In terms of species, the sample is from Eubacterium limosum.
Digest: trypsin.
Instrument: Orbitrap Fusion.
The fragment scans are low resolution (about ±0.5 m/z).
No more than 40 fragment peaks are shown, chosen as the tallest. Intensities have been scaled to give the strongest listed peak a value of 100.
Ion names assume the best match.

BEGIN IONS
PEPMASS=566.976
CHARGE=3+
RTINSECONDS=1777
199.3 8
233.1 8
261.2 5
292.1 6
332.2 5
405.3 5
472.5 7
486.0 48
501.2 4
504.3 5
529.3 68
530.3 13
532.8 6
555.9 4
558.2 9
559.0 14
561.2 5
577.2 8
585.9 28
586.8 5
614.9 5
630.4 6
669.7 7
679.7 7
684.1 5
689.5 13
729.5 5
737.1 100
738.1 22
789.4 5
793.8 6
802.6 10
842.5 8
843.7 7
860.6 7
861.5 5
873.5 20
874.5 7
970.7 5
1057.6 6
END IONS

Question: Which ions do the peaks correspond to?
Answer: 679.7: y13(2+) | 737.1: y14(2+) | 793.8: y15(2+) | 1057.6: b10 | 585.9: b11(2+) | 486.0: y14-H2O(3+) | 199.3: a2 | 529.3: y5 or b10(2+) | 561.2: precursor-H2O(3+)

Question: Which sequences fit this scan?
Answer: LLDEGRSGDNIGALLR (confident, 99%)

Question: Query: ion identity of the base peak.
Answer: The ion y14(2+) gives the peak at m/z 737.1; it corresponds to the last 14 residues (DEGRSGDNIGALLR), charge 2+.

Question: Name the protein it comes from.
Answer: Elongation factor Tu (tuf, A0AAC9QSY0), residues 267 to 282; it is shared, with other genes numbering 1.

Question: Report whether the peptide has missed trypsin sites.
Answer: The peptide has 1, after R6.

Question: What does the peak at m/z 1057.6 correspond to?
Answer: The identity of the m/z 1057.6 peak is b10: the first 10 residues (LLDEGRSGDN), charge 1+.